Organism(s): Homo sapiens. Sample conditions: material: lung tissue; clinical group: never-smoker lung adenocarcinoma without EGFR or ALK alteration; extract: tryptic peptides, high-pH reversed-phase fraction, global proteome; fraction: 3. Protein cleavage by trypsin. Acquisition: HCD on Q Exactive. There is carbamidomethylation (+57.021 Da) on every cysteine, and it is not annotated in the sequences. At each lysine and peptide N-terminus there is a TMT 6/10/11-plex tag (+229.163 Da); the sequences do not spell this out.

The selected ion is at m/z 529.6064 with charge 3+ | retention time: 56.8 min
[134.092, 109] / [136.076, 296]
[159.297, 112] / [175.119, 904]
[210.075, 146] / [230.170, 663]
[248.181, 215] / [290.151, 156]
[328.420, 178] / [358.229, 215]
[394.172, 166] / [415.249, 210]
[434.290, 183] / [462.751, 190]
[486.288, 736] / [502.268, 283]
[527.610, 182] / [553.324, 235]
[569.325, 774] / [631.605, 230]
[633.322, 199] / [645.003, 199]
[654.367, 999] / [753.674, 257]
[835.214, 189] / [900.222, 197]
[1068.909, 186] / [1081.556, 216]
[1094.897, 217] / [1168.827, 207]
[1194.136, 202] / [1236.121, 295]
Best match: QGAM(ox)YHTQHLR
Match confidence: very strong
Modified residues: oxidation on M4
Molecular formula: C65[13C]4H108N21[15N]O19S
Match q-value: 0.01
Protein: Tensin-1 (TNS1, Q9HBL0)
Organism: Homo sapiens
Neutral mass: 1585.797 Da
Order not shown by the fragments: Y5-H6, Q8-L10
Peak identities:
y1: 175.12
y4: 553.32
y5: 654.37
b1: 358.23
b2: 415.25
b3: 486.29
b4: 633.32
b4-CH4SO: 569.33
imm(Y): 136.08
tag ion: 230.17